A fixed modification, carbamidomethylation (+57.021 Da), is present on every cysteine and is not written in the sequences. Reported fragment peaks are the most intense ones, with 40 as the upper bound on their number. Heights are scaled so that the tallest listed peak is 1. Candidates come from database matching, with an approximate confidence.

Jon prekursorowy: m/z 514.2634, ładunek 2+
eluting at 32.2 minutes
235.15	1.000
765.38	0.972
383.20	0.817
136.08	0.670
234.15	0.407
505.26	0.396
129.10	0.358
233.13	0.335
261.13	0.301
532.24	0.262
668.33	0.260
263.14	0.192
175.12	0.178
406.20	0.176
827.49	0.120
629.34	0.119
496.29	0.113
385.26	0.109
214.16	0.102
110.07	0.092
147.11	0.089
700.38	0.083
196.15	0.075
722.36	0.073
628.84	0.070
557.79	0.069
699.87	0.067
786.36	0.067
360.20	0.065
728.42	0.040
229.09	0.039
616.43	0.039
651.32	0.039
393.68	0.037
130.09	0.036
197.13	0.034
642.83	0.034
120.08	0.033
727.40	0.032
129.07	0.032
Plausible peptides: unknown
Precursor neutral mass: 1026.512 Da

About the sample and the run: The analysed material came from Homo sapiens. Fragmented using HCD.